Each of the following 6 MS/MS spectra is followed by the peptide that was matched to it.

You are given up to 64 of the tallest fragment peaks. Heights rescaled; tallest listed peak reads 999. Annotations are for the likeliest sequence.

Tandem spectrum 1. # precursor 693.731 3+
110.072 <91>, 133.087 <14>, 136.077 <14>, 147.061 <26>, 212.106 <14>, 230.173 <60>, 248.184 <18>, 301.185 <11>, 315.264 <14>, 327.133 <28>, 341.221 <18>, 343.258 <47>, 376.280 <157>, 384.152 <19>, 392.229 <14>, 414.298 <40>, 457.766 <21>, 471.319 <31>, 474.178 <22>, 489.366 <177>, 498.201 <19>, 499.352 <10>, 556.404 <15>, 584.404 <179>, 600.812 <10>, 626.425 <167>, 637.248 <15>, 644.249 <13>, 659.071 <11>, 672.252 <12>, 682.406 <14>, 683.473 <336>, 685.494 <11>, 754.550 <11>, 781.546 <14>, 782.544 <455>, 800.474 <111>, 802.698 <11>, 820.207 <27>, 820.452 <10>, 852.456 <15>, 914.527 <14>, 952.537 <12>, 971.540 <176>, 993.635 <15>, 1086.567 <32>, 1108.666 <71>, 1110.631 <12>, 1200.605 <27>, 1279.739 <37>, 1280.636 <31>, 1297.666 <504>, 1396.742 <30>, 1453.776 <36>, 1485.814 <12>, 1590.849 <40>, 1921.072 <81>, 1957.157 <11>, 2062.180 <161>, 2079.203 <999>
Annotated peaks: 376.28 [y1], 489.37 [y2], 626.43 [y3], 800.47 [y4], 914.53 [y5], 457.77 [y5^2], 971.54 [y6], 1086.57 [y7], 1200.61 [y8], 600.81 [y8^2], 1297.67 [y9], 1396.74 [y10], 343.26 [b1], 414.30 [b2], 471.32 [b3], 584.40 [b4], 683.47 [b5], 782.54 [b6], 993.64 [b8], 1108.67 [b9], 1279.74 [b11], 1453.78 [b12], 1590.85 [b13], 852.46 [b14^2], 392.23 [y4-NH3^2], 1280.64 [y9-NH3], 315.26 [a1], 556.40 [a4], 754.55 [a6], 2079.20 [p], 212.11 [int(PN)], 327.13 [int(PND)], 341.22 [int(AGIV)], 498.20 [int(PNDGN)], 672.25 [int(PNDGNC[Propionamide])], 110.07 [imm. H], 230.17 [intact tag]
Proposed sequence: [TMT6plex]-LAGIVVPNDGNC[Propionamide]HLK[TMT6plex] - secure, 99%
Backbone bonds with an ion: 14 of 14 | Source protein: Integrin beta-8 (Itgb8, Q0VBD0)

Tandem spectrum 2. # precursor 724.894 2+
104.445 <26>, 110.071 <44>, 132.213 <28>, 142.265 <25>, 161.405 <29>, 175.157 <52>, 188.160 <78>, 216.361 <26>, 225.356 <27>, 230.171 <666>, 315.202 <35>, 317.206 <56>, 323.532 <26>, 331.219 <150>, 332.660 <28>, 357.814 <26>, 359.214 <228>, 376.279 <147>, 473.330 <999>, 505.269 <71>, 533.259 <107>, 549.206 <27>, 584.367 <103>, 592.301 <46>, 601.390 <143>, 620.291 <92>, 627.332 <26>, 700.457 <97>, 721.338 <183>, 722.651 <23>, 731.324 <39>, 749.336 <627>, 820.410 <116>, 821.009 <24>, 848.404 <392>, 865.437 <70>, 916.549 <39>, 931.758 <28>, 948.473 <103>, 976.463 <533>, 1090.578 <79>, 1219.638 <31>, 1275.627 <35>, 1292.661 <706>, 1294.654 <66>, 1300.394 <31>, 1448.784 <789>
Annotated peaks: 376.28 [y1], 473.33 [y2], 601.39 [y3], 700.46 [y4], 1090.58 [y7], 359.21 [b1], 533.26 [b2], 620.29 [b3], 749.34 [b4], 848.40 [b5], 976.46 [b6], 584.37 [y3-NH3], 731.32 [b4-H2O], 331.22 [a1], 505.27 [a2], 592.30 [a3], 721.34 [a4], 820.41 [a5], 948.47 [a6], 1448.78 [p], 230.17 [intact tag]
Proposed sequence: [TMT6plex]-EC[Propionamide]SEVQPK[TMT6plex] - secure, 99%
Backbone bonds with an ion: 7 of 7 | Source protein: NADH dehydrogenase [ubiquinone] 1 alpha subcomplex subunit 2 (Ndufa2, Q9CQ75)

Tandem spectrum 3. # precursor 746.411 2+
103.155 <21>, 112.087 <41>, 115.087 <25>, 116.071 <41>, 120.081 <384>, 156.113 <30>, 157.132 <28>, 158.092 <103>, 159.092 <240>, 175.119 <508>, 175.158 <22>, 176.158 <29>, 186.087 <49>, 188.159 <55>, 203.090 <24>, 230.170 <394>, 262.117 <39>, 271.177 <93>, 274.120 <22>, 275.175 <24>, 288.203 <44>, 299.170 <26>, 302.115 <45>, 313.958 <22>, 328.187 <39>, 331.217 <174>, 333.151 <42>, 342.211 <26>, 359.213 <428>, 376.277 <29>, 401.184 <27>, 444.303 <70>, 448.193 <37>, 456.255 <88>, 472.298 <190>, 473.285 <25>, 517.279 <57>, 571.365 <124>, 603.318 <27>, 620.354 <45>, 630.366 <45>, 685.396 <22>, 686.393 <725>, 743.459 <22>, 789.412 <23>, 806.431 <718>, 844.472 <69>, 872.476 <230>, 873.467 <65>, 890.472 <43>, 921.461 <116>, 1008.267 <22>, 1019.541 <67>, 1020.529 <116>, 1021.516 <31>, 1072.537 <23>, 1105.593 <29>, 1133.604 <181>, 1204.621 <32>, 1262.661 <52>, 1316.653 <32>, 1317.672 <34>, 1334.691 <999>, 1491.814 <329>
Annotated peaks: 175.12 [y1], 288.20 [y2], 473.29 [y4], 620.35 [y5], 806.43 [y6], 921.46 [y7], 1020.53 [y8], 359.21 [b1], 472.30 [b2], 571.37 [b3], 686.39 [b4], 872.48 [b5], 1019.54 [b6], 1204.62 [b8], 158.09 [y1-NH3], 271.18 [y2-NH3], 342.21 [y3-NH3], 456.26 [y4-NH3], 789.41 [y6-NH3], 331.22 [a1], 444.30 [a2], 844.47 [a5], 1491.81 [p], 186.09 [int(NA)], 262.12 [int(FN)], 274.12 [int(DW-CO)], 299.17 [int(NAL)], 302.12 [int(DW)], 328.19 [int(IVD)], 401.18 [int(VDW)], 112.09 [imm. R-NH3], 120.08 [imm. F], 159.09 [imm. W], 230.17 [intact tag]
Proposed sequence: [TMT6plex]-EIVDWFNALR - secure, 99%
Backbone bonds with an ion: 8 of 9

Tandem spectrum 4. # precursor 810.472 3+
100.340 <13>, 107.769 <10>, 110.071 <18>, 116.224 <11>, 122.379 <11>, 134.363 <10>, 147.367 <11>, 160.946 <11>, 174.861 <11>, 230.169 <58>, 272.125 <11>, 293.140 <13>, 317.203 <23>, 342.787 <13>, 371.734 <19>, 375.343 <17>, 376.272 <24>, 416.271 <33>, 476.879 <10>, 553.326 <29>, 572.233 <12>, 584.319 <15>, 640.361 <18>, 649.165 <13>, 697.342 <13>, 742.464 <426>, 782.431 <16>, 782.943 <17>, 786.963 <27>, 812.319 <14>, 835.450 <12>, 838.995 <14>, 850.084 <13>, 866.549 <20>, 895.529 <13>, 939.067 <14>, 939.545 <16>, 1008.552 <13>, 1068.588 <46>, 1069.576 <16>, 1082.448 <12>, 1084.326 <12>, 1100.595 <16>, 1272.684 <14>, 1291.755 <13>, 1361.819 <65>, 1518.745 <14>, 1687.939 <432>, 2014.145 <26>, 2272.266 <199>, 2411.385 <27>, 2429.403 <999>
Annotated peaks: 376.27 [y1], 742.46 [y5], 371.73 [y5^2], 1361.82 [y8], 782.43 [y10^2], 839.00 [y11^2], 895.53 [y12^2], 2014.15 [y14], 317.20 [b1], 416.27 [b2], 553.33 [b3], 640.36 [b4], 1068.59 [b8], 786.96 [b10^2], 1687.94 [b11], 2429.40 [p], 110.07 [imm. H], 230.17 [intact tag]
Proposed sequence: [TMT6plex]-SVHSLISDFK[TMT6plex]DPPTAK[TMT6plex] - secure, 99%
Backbone bonds with an ion: 10 of 15 | Source protein: Syntaxin-binding protein 1 (Stxbp1, O08599)

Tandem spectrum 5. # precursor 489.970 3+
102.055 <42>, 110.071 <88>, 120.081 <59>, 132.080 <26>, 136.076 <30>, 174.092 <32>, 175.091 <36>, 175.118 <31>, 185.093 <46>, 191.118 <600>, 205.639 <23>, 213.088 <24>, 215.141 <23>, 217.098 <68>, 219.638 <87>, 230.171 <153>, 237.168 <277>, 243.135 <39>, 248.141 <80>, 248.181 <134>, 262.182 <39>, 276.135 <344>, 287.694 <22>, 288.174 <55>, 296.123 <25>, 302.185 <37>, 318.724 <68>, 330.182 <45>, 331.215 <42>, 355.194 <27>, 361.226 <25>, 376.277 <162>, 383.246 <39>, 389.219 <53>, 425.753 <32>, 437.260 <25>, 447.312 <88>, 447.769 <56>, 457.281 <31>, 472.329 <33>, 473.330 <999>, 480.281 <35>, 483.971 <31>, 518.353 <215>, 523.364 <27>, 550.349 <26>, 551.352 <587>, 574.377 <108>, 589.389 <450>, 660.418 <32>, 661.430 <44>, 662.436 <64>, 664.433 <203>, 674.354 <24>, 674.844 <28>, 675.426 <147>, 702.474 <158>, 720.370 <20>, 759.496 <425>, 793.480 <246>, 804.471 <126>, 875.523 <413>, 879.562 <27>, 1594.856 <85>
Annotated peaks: 376.28 [y1], 473.33 [y2], 237.17 [y2^2], 574.38 [y3], 287.69 [y3^2], 675.43 [y4], 804.47 [y5], 219.64 [b2^2], 551.35 [b3], 664.43 [b4], 793.48 [b5], 447.77 [b6^2], 483.97 [p-H2O^3], 215.14 [int(LE-CO)], 243.14 [int(LE)], 102.06 [imm. E], 110.07 [imm. H], 230.17 [intact tag]
Proposed sequence: [TMT6plex]-AHLLETTPK[TMT6plex] - secure, 99%
Backbone bonds with an ion: 7 of 8

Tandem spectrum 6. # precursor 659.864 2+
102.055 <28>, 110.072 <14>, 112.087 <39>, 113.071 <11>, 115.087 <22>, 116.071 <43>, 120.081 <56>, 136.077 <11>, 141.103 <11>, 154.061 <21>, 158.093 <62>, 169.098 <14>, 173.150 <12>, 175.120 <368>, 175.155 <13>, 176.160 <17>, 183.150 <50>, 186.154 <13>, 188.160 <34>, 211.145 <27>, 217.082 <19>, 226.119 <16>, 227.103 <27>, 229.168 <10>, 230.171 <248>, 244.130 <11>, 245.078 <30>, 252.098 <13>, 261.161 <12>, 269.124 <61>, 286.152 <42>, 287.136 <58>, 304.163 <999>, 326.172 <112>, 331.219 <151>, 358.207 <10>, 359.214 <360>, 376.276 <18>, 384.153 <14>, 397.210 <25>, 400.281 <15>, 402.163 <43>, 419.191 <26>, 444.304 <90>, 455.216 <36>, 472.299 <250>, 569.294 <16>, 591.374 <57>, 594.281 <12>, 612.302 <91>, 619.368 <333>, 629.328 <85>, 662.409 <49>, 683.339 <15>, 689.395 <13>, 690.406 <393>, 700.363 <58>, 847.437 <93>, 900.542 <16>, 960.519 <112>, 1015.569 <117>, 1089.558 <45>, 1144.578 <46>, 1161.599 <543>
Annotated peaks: 175.12 [y1], 304.16 [y2], 419.19 [y3], 629.33 [y5], 700.36 [y6], 847.44 [y7], 960.52 [y8], 359.21 [b1], 472.30 [b2], 619.37 [b3], 690.41 [b4], 900.54 [b6], 1015.57 [b7], 158.09 [y1-NH3], 286.15 [y2-H2O], 287.14 [y2-NH3], 402.16 [y3-NH3], 612.30 [y5-NH3], 683.34 [y6-NH3], 331.22 [a1], 444.30 [a2], 591.37 [a3], 662.41 [a4], 141.10 [int(AP-CO)], 169.10 [int(AP)], 183.15 [int(PL-CO)], 211.15 [int(PL)], 217.08 [int(DE-CO)], 245.08 [int(DE)], 261.16 [int(IF)], 326.17 [int(PLD)], 397.21 [int(APLD)], 455.22 [int(PLDE)], 102.06 [imm. E], 112.09 [imm. R-NH3], 120.08 [imm. F], 230.17 [intact tag]
Proposed sequence: [TMT6plex]-EIFAPLDER - secure, 99%
Backbone bonds with an ion: 7 of 8 | Source protein: Syntaxin-binding protein 6 (Stxbp6, Q8R3T5)

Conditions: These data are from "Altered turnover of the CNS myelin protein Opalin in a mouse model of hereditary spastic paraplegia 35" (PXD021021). Material from Mus musculus was analysed. Enzymatic digestion was performed using trypsin. Instrument of acquisition: LTQ Orbitrap Velos. Fragments with a clear isotope pattern were recalculated as singly charged ions.